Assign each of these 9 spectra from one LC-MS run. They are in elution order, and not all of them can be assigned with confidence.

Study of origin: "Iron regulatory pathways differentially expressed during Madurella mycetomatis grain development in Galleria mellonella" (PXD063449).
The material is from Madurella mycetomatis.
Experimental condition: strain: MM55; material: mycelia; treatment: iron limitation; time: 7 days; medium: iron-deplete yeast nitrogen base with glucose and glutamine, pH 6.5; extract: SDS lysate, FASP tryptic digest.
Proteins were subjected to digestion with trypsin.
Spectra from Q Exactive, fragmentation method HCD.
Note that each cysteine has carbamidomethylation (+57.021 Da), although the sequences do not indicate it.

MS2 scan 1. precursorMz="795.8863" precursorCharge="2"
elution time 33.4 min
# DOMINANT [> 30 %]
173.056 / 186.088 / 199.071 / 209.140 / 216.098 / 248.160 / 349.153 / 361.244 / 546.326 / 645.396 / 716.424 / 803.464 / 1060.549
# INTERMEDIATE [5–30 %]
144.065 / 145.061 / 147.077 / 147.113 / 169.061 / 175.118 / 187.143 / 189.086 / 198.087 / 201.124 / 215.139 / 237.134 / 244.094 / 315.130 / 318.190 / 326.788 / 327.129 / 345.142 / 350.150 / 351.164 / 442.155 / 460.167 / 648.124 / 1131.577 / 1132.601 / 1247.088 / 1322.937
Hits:
1) DTN[Deamidated]GAAEQSAVGQLTK: fairly confident, 90%
Formula: C64H107N19O28
Share of listed intensity explained: 67%
Protein: Homoserine O-acetyltransferase (MMYC01_209222, A0A175VSP5)
Protein positions: 465-480
Labelled peaks:
internal-N[Deamidated]G-CO	145.06
y1+	147.11
internal-N[Deamidated]G	173.06
internal-GQ	186.09
internal-LT-CO	187.14
a2+	189.09
internal-QS-H2O	198.09
b2-H2O+	199.07
internal-LT	215.14
internal-QS	216.10
internal-N[Deamidated]GA	244.09
y2+	248.16
internal-N[Deamidated]GAA	315.13
internal-EQS-H2O	327.13
internal-EQS	345.14
y3+	361.24
b5-H2O+	442.16
b5+	460.17
y5+	546.33
y6+	645.40
y7+	716.42
y8+	803.46
y10+	1060.55

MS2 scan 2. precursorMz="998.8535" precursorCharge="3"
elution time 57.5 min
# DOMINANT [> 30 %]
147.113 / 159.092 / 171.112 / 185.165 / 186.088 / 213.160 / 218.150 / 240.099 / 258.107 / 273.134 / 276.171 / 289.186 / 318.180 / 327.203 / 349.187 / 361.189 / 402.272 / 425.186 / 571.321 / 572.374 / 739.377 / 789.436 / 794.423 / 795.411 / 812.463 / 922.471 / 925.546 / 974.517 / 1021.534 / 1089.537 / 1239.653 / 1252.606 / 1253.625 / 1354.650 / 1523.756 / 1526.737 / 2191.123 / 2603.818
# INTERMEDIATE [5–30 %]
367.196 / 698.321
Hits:
1) VAFKPPATIGQEQVTATYDGESEGILAAK isolated at M+3: fairly confident, 90%
Formula: C133H211N33O45
Share of listed intensity explained: 53%
Protein: Chorismate synthase (MMYC01_208336, A0A175VV46)
Protein positions: 335-363
Labelled peaks:
y1+	147.11
b2+	171.11
internal-GQ	186.09
y2+	218.15
internal-QE-H2O	240.10
internal-QE	258.11
internal-FK	276.17
y3+	289.19
b3+	318.18
internal-PPAT	367.20
y4+	402.27
y6+	572.37
b8+	812.46
b9+	925.55
y10+	974.52
y11+	1089.54
b12+	1239.65
y12+	1252.61

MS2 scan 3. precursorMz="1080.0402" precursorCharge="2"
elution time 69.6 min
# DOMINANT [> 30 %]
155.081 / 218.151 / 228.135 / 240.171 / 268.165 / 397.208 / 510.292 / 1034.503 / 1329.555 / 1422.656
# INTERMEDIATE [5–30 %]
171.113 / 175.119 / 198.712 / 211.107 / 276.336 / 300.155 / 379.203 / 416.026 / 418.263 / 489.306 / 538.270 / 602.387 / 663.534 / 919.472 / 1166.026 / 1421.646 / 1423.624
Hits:
1) VQPGIEICNLDDSDLASLAK isolated at M+1: fairly confident, 90%
Formula: C91H152N24O34S
Share of listed intensity explained: 63%
Protein: Saccharopine dehydrogenase-like oxidoreductase (MMYC01_200266, A0A175WHN5)
Protein positions: 64-83
Labelled peaks:
b2-NH3+	211.11
y2+	218.15
b2+	228.14
internal-PGI	268.17
internal-GIE	300.16
internal-PGIE	397.21
y4+	418.26
y5+	489.31
internal-PGIEI	510.29
y6+	602.39
y9+	919.47
y10+	1034.50
y13+	1421.65
y13+ isotope	1422.66

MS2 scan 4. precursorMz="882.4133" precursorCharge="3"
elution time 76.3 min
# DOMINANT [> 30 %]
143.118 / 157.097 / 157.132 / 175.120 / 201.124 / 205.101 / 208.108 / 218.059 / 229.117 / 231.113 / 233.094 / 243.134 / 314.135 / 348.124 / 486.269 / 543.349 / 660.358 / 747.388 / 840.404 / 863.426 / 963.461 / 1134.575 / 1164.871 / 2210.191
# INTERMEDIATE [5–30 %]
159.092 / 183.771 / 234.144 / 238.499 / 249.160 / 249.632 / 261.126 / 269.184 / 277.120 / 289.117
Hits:
1) TMDVEVDYLNGICGLSESPESISK isolated at M+2: fairly confident, 90%
Formula: C111H179N27O43S2
Share of listed intensity explained: 32%
Protein: phenylalanine--tRNA ligase (MMYC01_205597, A0A175VYR4)
Protein positions: 298-321
Labelled peaks:
a2+	205.10
b2+	233.09
y2+	234.14
internal-ESP	314.14
b3+	348.12
y6+	660.36
y7+	747.39
y9+	963.46

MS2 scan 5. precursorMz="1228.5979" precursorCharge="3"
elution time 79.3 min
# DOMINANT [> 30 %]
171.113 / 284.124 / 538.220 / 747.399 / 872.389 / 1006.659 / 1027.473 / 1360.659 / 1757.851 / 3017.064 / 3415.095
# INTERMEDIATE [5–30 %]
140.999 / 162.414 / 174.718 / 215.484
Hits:
1) VAVAYKDPQTGQELDYFPADLGYLETCEVVYK isolated at M+2: tentative, 60%
Labelled peaks:
b2+	171.11
internal-PAD	284.12
b7+	747.40
y8+	1027.47
y11+	1360.66

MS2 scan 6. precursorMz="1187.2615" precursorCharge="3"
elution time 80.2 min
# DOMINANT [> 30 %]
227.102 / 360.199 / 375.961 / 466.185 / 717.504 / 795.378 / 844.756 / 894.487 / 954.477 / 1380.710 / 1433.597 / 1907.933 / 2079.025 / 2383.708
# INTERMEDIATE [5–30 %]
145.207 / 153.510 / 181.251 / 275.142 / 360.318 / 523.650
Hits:
1) SATGYTELEASSLAVGLPEGLMGNSEVGHLNIGAGR isolated at M+2: tentative, 60%
Labelled peaks:
internal-PE	227.10
y4+	360.20
y9+	894.49
y19++	954.48
y14+	1380.71
y19+	1907.93

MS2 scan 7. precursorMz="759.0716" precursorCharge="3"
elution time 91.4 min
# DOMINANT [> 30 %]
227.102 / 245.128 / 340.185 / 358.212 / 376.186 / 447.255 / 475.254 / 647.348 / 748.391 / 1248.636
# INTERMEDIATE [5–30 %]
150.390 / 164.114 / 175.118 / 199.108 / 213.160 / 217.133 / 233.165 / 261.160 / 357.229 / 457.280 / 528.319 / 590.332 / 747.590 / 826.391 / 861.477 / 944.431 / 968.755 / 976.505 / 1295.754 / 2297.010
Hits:
1) IFDVIPELVGGSADLTGSNLTR isolated at M+1: fairly confident, 90%
Formula: C100H164N26O34
Share of listed intensity explained: 42%
Protein: Transketolase (MMYC01_200365, A0A175WHS9)
Protein positions: 369-390
Labelled peaks:
y1+	175.12
a2+	233.17
b2+	261.16
internal-IPE	340.19
b3+	376.19
b4+	475.25
y5+	590.33
y6+	647.35
y7+	748.39
y8+	861.48
y9+	976.51

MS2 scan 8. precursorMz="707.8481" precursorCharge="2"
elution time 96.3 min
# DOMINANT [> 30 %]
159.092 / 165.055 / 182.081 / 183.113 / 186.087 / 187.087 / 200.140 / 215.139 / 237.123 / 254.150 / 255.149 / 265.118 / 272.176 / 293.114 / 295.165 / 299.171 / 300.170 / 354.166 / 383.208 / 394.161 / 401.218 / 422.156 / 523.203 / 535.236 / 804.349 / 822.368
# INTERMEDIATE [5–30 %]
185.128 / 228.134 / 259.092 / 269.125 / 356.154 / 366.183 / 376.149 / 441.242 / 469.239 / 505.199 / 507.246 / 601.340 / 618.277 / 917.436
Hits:
1) WLTYEELANLY: confident, 99%
Formula: C68H95N13O20
Share of listed intensity explained: 46%
Protein: Enolase (MMYC01_204193, A0A175W3F4)
Protein positions: 274-284
Labelled peaks:
imm(W)	159.09
y1+	182.08
a2+	272.18
y2+	295.17
internal-LAN	299.17
b2+	300.17
internal-TYE-H2O	376.15
b3-H2O+	383.21
internal-TYE	394.16
b3+	401.22
internal-YEE	422.16
internal-LTYE	507.25
internal-TYEE	523.20
internal-YEEL	535.24
b6-H2O+	804.35
b6+	822.37
b7-H2O+	917.44

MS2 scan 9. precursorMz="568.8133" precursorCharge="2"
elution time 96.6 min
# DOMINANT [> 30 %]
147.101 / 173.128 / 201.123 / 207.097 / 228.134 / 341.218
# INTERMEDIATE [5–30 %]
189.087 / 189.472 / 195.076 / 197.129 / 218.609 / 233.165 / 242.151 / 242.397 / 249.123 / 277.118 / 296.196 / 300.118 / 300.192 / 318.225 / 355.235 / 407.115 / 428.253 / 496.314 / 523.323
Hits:
1) SIVQLLFETS: leaning, 75%
Labelled peaks:
a2+	173.13
y2-H2O+	189.09
b2+	201.12
y2+	207.10
b3+	300.19
internal-IVQ	341.22
internal-QLL	355.24
b4+	428.25
b5-H2O+	523.32